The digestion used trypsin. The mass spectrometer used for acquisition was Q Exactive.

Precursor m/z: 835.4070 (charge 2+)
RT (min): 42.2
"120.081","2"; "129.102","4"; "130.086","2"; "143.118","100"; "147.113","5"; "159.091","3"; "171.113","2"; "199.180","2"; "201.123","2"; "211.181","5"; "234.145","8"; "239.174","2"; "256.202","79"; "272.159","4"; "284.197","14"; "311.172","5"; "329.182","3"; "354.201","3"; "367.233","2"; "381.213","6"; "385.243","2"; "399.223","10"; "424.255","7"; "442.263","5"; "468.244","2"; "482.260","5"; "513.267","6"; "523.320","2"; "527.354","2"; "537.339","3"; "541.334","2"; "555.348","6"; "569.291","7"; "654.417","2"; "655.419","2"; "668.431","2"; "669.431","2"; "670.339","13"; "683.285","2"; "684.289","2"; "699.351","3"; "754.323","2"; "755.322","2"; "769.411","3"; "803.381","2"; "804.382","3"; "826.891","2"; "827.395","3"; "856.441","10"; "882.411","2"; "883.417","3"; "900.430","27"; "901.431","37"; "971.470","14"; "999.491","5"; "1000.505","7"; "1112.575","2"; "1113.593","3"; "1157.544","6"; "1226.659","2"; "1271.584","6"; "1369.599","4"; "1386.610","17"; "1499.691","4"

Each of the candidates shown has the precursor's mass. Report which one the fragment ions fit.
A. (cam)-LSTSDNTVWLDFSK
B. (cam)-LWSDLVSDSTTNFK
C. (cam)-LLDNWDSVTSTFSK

Choose C, (cam)-LLDNWDSVTSTFSK.

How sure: high
Assignments:
- y1, 147.113
- y2, 234.145
- y3, 381.213
- y4, 482.260
- y5, 569.291
- y6, 670.339
- y7, 769.411
- y8, 856.441
- y9, 971.470
- y10, 1157.544
- y11, 1271.584
- y12, 1386.610
- y13, 1499.691
- b1, 171.113
- b2, 284.197
- b3, 399.223
- b4, 513.267
- b5, 699.351
- y1-H2O, 129.102
- y1-NH3, 130.086
- y12-NH3, 1369.599
- a1, 143.118
- a2, 256.202
- prec-NH3^2, 826.891
- int. VT, 201.123
- imm F, 120.081
- imm W, 159.091
- prec-NH3^2 M+1, 827.395